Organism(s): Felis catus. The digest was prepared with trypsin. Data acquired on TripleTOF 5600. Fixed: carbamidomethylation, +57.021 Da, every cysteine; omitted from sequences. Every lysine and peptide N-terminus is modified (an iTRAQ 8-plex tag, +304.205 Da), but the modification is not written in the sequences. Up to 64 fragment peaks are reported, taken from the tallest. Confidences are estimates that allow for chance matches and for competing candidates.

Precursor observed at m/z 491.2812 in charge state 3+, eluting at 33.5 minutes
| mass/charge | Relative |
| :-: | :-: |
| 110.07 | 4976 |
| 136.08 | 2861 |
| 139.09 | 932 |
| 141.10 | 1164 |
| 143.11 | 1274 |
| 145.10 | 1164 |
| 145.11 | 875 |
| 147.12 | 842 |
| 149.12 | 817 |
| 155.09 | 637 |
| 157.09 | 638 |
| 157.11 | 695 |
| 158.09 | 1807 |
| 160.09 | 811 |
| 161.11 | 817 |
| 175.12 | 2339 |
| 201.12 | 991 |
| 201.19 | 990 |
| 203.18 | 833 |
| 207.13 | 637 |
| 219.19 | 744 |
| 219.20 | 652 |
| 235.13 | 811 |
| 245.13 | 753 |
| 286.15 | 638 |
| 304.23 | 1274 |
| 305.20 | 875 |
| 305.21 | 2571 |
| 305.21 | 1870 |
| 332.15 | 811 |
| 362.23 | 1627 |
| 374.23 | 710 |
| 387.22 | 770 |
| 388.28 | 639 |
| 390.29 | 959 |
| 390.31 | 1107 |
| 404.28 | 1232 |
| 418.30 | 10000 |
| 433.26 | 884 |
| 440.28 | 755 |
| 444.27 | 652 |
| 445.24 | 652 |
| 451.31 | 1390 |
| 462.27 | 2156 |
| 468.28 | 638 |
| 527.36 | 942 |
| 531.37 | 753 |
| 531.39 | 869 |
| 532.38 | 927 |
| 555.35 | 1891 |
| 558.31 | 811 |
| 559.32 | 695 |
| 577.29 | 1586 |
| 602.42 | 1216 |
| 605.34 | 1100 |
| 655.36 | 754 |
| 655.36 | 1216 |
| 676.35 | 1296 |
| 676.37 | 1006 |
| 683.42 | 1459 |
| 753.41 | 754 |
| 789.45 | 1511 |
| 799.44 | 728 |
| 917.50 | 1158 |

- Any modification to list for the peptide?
  No, none.

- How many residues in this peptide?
  The peptide has 10 residues.

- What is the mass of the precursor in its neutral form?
  1470.822 Da, found by subtracting 1.00728 from the m/z and multiplying the difference by 3.

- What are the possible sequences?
  1. LHQLVDLSSR: 90%

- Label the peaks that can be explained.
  {"110.07": "imm H", "158.09": "y1-NH3", "175.12": "y1", "201.12": "internal-LS", "245.13": "y2-NH3", "305.21": "cleaved tag", "332.15": "y3-NH3", "390.31": "a1", "418.30": "b1", "445.24": "y4-NH3", "462.27": "y4", "527.36": "a2", "555.35": "b2", "577.29": "y5", "676.37": "y6", "683.42": "b3", "789.45": "y7", "917.50": "y8"}